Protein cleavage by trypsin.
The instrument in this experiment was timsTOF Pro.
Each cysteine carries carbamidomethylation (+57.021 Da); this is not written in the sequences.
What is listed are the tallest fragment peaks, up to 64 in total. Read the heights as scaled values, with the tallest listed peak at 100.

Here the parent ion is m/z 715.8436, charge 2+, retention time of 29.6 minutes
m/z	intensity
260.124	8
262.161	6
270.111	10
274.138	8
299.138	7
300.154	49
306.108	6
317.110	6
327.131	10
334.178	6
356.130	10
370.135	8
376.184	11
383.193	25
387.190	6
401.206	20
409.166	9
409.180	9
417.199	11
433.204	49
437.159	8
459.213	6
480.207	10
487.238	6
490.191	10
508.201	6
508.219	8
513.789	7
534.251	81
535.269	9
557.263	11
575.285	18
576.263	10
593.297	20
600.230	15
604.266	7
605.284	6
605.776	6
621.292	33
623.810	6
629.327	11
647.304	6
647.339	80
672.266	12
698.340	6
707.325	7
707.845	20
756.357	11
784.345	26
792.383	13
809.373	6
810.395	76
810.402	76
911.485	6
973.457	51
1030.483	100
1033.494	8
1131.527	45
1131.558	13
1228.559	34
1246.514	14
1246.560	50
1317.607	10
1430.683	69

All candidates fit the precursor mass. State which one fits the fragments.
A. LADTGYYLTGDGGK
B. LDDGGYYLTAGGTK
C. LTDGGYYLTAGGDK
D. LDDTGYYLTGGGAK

Candidate A: LADTGYYLTGDGGK. Matches (b and y ions) = 15 for A, 1 for B, 3 for C and 1 for D.

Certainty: firm
What each peak is:
mz,ion
376.184,y4
433.204,y5
534.251,y6
647.339,y7
810.402,y8
973.457,y9
487.238,y9^2
1030.483,y10
1131.527,y11
1246.560,y12
1317.607,y13
300.154,b3
401.206,b4
621.292,b6
784.345,b7
629.327,y7-H2O
792.383,y8-H2O
557.263,y11-H2O^2
1228.559,y12-H2O
383.193,b4-H2O
593.297,a6
756.357,a7
707.325,precursor-NH3^2
1430.683,precursor
387.190,LTGD internal